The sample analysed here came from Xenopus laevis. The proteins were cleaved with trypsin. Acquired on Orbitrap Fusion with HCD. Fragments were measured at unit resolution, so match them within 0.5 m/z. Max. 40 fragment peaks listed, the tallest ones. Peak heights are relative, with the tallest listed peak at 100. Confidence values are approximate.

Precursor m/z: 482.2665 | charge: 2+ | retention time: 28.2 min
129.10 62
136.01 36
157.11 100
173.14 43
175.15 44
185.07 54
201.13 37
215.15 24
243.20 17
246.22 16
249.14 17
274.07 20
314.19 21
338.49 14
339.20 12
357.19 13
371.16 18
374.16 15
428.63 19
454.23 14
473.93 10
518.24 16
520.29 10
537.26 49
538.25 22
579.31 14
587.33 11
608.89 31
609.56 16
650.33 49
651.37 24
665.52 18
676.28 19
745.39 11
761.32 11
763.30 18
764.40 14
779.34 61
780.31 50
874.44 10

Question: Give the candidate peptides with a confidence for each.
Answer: ALEIYQAR
Posterior probability: 0.99
Close rivals: none

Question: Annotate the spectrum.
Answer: Imm-Y (136.01); a2 or y1-H2O (157.11); y1 (175.15); b2 (185.07); y2 (246.22); b3 (314.19); y3-NH3 (357.19); y3 (374.16); y4 (537.26); y4 isotope (538.25); y5 (650.33); y5 isotope (651.37); y6 (779.34); y7-H2O (874.44)

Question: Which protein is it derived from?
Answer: Kinesin light chain (LOC398473, Q7ZYM0), residues 381 to 388; number of other genes with the same peptide: 4.